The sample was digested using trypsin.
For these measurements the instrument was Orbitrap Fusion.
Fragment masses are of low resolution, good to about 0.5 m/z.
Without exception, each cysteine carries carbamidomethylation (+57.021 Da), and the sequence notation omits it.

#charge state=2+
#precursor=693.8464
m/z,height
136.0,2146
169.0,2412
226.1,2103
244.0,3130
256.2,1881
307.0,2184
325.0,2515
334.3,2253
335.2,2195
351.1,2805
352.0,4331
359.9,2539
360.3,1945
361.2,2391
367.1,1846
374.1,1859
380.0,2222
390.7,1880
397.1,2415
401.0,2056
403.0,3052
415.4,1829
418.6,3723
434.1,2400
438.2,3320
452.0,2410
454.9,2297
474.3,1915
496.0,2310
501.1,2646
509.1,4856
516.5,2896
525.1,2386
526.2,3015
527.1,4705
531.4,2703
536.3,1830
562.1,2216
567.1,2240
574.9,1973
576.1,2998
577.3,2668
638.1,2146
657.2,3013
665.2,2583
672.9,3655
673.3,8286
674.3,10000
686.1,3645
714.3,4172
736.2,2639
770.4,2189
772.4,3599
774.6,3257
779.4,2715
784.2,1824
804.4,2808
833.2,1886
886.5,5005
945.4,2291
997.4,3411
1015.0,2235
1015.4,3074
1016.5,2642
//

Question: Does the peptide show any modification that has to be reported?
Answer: Yes. Mods: cyclisation to pyroglutamate on the N-terminus.

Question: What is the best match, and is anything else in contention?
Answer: [Gln->pyro-Glu]-QFIENVFFGFR, 99%

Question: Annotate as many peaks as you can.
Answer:
  673.3 y5
  886.5 y7
  714.3 b6
  772.4 y6
  1015.4 y8
  526.2 y4
  501.1 b4
  361.2 y3-H2O

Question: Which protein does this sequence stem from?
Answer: DUF6603 domain-containing protein (Tery_1092, Q116W6), residues 996 to 1006.